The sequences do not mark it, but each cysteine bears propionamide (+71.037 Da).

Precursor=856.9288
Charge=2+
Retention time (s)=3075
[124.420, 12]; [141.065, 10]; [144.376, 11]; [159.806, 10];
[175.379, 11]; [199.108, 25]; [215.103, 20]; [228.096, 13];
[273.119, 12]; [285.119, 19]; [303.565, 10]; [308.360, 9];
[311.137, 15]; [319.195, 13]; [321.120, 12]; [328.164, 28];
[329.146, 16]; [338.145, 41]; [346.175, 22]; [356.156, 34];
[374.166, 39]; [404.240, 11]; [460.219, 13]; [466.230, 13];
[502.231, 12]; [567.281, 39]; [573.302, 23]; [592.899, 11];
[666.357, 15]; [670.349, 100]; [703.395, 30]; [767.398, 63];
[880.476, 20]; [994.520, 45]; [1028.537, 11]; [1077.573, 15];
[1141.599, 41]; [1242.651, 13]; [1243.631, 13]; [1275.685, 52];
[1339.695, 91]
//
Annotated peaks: int(PT) = 199.108, b3-H2O = 228.096, b4-H2O = 285.119, y3 = 319.195, a5 = 346.175, b5-H2O = 356.156, b5 = 374.166, int(PTFN) = 460.219, y4 = 466.230, y5 = 567.281, int(PTFNI) = 573.302, y6 = 666.357, y12++ = 670.349, y7-CH4SO = 703.395, y7 = 767.398, y8 = 880.476, y9 = 994.520, y10 = 1141.599, y11 = 1242.651, y12-CH4SO = 1275.685, y12 = 1339.695
Sequences that fit:
- STGGAPTFNITVTM(+15.99)TAK (confidence 0.99)
Modifications: oxidation on M14 | Formula: C73H121N19O26S | Monoisotopic mass: 1711.8451 Da | Mass error: -1.2 ppm | Matched intensity: 71% | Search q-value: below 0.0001 | Precursor neutral mass: 1711.843 Da

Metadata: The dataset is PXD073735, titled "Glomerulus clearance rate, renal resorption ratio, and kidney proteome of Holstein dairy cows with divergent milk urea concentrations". The sample was prepared from Bos taurus. Sample details: strain: German Holstein; material: kidney cortex and medulla; medium: total mixed ration, 15% crude protein. Digested with trypsin. The mass spectrometer used for acquisition was Q Exactive HF.